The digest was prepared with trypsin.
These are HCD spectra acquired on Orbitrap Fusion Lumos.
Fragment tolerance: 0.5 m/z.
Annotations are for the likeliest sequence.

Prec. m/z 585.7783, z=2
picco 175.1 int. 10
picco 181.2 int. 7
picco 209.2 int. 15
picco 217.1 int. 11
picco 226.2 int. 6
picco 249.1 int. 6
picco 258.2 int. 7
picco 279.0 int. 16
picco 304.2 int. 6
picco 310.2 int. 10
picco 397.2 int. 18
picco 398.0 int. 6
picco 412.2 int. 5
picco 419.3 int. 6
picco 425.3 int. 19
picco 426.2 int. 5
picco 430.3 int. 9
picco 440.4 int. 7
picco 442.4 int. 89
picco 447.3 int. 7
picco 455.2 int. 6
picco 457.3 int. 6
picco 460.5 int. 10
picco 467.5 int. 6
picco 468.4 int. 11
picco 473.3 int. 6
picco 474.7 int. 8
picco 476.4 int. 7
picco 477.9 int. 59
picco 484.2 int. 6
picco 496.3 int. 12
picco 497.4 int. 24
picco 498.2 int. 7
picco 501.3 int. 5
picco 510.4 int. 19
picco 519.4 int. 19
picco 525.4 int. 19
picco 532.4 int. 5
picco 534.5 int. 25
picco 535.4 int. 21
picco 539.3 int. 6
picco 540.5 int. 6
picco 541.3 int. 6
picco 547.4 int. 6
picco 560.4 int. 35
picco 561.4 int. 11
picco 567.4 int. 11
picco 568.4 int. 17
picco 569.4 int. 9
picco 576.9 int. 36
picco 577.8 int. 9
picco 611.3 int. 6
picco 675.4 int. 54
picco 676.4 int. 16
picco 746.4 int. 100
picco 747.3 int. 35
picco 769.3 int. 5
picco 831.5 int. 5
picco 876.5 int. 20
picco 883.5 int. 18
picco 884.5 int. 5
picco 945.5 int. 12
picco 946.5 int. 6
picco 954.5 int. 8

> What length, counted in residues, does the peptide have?
Residues: 11.

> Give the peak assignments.
y7 746.4; y8^2+ 442.4; y9^2+ 477.9; y6 675.4; precursor-H2O^2+ 576.9; y5 560.4; y7 iso1 747.3; b4 425.3; a4 397.2; y8 883.5; y6 iso1 676.4; b5 496.3; b2 217.1; y5 iso1 561.4; y1 175.1; y9 954.5; b6 611.3; y4 473.3; y4-H2O 455.2; y8 iso1 884.5; b8 769.3; b4 iso1 426.2

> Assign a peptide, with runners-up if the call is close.
TDAHADSAINR
Chance of being right: 99%

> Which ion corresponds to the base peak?
m/z: 746.4 | Ion: y7 | Description: the last 7 residues (ADSAINR), charge 1+